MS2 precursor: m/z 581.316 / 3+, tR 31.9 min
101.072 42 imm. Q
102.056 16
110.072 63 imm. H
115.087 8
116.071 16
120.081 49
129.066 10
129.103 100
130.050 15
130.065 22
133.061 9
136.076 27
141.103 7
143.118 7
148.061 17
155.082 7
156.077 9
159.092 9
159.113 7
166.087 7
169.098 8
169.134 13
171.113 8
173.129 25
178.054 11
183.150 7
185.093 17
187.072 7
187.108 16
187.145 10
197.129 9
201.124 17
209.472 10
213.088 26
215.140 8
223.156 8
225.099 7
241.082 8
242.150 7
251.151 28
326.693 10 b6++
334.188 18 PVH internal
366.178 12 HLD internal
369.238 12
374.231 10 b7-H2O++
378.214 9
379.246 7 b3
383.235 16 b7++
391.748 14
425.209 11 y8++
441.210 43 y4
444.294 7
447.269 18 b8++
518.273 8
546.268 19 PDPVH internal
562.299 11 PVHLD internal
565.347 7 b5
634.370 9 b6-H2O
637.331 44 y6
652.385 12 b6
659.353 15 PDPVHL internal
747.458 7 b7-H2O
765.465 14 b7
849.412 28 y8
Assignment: KIHSVSLQPDPVHLDG 90%
Chemical formula: C77H124N22O24; Neutral mass: 1740.926 Da; Residues whose order the peaks leave open: K1-H3, S4-V5, P9-D10, P11-V12, H13-G16

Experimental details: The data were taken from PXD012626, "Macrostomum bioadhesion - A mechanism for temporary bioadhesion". Organism: Macrostomum lignano. Recorded for this sample: strain: DV1; material: tail tissue; extract: deglycosylated. Proteins were cut into peptides with Lys-N. Which instrument and fragmentation? Q Exactive and HCD.